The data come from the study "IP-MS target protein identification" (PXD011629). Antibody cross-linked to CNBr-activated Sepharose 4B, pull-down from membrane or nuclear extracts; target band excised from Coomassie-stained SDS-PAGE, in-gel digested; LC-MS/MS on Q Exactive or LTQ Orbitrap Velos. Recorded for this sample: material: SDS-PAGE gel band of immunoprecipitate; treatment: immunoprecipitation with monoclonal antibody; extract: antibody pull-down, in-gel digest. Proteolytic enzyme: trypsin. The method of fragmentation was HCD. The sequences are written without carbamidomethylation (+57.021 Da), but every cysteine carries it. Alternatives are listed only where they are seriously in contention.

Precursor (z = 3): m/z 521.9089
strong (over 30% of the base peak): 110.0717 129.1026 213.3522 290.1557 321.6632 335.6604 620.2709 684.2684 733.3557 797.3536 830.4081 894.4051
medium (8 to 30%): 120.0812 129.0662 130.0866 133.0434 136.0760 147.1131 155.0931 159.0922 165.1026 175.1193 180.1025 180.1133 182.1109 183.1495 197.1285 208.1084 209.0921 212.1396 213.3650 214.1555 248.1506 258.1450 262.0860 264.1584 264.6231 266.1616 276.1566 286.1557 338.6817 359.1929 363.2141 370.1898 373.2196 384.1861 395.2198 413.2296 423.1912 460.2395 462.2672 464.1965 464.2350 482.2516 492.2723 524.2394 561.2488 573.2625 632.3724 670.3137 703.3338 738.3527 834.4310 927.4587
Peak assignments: immonium H 110.0717, y5-CH4SO 620.2709, b5(2+) 335.6604, y7-CH4SO 830.4081, y5 684.2684, y1-H2O 129.1026, y6-CH4SO 733.3557, y7 894.4051, y6 797.3536, y4-CH4SO 460.2395, y4 524.2394, immonium F 120.0812, y1 147.1131, b3-H2O 395.2198, b2 266.1616, y3 423.1912, b6(2+) 384.1861, y3-CH4SO 359.1929, immonium C(cam) 133.0434, b4 573.2625, y2 276.1566, y2-H2O 258.1450, b2-H2O 248.1506, b5 670.3137, y8-CH4SO 927.4587, y1-NH3 130.0866, b3 413.2296
Leading candidate: HKFCPPLCTM(+15.99)EK
Certainty: near certain, 99%
PTMs: oxidation on M10
Molecular formula: C67H106N18O19S3
Theoretical neutral mass: 1562.7044 Da
Mass error: +0.3 ppm
Backbone bonds with an ion: 10 of 11
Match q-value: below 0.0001
Neutral mass: 1562.705 Da